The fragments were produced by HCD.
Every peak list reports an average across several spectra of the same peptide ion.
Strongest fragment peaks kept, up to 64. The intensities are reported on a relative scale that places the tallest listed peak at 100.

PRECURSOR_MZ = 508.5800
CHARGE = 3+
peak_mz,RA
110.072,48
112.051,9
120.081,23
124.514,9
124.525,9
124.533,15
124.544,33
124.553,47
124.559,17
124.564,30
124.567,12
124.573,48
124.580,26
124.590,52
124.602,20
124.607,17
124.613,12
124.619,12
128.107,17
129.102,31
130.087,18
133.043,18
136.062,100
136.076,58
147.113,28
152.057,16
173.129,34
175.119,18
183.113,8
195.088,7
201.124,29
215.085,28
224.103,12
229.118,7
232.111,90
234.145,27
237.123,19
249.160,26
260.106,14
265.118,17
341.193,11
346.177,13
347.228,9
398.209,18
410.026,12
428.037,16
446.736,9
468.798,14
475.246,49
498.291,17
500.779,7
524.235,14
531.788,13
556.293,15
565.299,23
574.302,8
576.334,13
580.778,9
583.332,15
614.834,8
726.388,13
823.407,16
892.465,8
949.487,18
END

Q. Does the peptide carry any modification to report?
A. Affirmative: phosphorylation on S7.

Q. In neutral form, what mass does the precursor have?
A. In daltons, 1522.718, from (m/z − 1.00728) × 3.

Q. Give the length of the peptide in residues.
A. 14 residues long.

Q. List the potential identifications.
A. VTYLGPS(+79.97)GSQIGHK (confidence 0.95)

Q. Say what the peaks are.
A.
110.072 imm. H
129.102 y1-H2O
130.087 y1-NH3
136.076 imm. Y
147.113 y1
173.129 a2
183.113 b2-H2O
201.124 b2
341.193 y3
346.177 b3-H2O
398.209 y8-H3PO4(2+)
446.736 y9-H3PO4(2+)
475.246 y10-H3PO4(2+)
524.235 y10(2+)
531.788 y11-H3PO4(2+)
580.778 y11(2+)
726.388 y7
892.465 y9-H3PO4
949.487 y10-H3PO4

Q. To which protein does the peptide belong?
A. Ornithine carbamoyltransferase subunit I (argI, P04391), residues 74 to 87 (not unique: other genes encoding it, 1).